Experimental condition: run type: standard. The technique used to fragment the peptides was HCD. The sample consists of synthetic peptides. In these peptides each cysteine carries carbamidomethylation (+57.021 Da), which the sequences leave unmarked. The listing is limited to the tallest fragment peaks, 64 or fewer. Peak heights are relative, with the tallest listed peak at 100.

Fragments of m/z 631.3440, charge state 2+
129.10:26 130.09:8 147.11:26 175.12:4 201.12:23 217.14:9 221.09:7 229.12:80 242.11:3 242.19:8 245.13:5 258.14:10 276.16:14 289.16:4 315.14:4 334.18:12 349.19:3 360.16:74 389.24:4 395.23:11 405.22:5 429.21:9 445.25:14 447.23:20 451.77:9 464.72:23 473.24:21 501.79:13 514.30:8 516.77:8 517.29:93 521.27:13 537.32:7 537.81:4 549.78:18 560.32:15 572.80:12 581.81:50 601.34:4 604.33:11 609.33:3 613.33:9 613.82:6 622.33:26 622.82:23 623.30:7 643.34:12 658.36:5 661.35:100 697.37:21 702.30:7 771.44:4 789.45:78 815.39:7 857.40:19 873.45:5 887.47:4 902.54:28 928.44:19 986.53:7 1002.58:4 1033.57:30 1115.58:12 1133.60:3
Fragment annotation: y1-H2O = 129.10, y1-NH3 = 130.09, y1 = 147.11, a2 = 201.12, int(MI-CO) = 217.14, b2 = 229.12, int(IK) = 242.19, int(MI) = 245.13, y2-H2O = 258.14, y2 = 276.16, b7-H2O++ = 349.19, b3 = 360.16, y3 = 389.24, y8++ = 395.23, a4 = 445.25, y9++ = 451.77, b4 = 473.24, y10++ = 517.29, b11-NH3++ = 549.78, y11-H2O++ = 572.80, y11++ = 581.81, b5 = 601.34, y6 = 604.33, precursor-H2O++ = 622.33, y7-H2O = 643.34, b6 = 658.36, y7 = 661.35, b7-H2O = 697.37, y8-H2O = 771.44, y8 = 789.45, b9 = 873.45, y9 = 902.54, b10 = 986.53, y10 = 1033.57, b11 = 1115.58
Top candidate: VEMIKGGGTLEK
Chance of being right: 0.99
Calculated monoisotopic mass: 1260.6748 Da | Precursor mass error: -1.1 ppm | Explained intensity: 76% | Cleavages seen: 9 of 11